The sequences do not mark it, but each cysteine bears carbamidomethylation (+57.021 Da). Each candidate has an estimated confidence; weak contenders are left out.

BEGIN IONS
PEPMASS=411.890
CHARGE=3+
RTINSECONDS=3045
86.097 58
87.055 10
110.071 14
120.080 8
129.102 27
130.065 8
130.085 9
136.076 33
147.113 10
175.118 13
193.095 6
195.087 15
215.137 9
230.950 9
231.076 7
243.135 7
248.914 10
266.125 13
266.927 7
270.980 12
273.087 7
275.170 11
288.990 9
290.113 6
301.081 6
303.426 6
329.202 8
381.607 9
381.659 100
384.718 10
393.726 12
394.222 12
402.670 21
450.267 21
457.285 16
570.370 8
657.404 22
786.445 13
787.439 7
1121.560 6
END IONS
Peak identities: y1 (175.118); y4 (457.285); y5 (570.370); y6 (657.404); y6++ (329.202); y7 (786.445); y7++ (393.726); y8++ (450.267); y7-H2O++ (384.718); a1 (87.055); L/I immonium (86.097); Y immonium (136.076)
Hits:
  NGYLESLGKPR (99%)
Modified residues: none
Formula: C54H88N16O17
Share of listed intensity explained: 38%
Backbone bonds with an ion: 6 of 10
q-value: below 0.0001
Protein: Flotillin-like protein (BATR1942_13320, A0ABM5M099)
Observed mass: 1232.648 Da
Order not fixed by the main ion series: N1-Y3, G8-P10

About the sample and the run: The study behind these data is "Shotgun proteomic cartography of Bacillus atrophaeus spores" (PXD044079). The sample originates from Bacillus atrophaeus ATCC 9372. Conditions of this sample: strain: ATCC 9372; material: spores; extract: SDS-PAGE single band, trypsin digest. Protease for the digest: trypsin. MS/MS acquired on Q Exactive HF.